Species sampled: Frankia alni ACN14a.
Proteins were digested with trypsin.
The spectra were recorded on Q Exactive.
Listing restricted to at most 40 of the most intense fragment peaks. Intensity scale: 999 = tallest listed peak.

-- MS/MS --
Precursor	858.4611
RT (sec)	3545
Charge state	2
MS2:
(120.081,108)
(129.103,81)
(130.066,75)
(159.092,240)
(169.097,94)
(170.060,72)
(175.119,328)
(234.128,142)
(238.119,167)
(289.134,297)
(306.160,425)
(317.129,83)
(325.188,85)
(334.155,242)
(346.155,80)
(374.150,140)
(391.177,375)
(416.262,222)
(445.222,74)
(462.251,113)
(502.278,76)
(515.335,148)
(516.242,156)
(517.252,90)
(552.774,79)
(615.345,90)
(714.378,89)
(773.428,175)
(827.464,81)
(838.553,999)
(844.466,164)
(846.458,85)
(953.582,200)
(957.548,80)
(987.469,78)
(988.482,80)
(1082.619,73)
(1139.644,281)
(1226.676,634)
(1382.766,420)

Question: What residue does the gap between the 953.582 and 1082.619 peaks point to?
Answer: They sit 129.037 apart, and that matches glutamate (E) (residue mass 129.043).

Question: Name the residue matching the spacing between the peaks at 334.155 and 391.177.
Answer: The spacing comes out at 57.022. That corresponds to glycine (G), residue mass 57.021.

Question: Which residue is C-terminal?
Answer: That is arginine (R).

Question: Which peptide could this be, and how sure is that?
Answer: WFGVSGEDPLLVLQR
Reliability: secure

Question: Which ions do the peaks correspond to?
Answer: 120.081 = F immonium, 159.092 = W immonium, 175.119 = y1, 306.160 = a2, 334.155 = b2, 391.177 = b3, 416.262 = y3, 515.335 = y4, 838.553 = y7, 953.582 = y8, 1082.619 = y9, 1139.644 = y10, 1226.676 = y11, 1382.766 = y13

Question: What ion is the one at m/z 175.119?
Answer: m/z: 175.119 | Ion: y1 | Description: the last residue (R), charge 1+

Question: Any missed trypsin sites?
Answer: Missed sites: 0.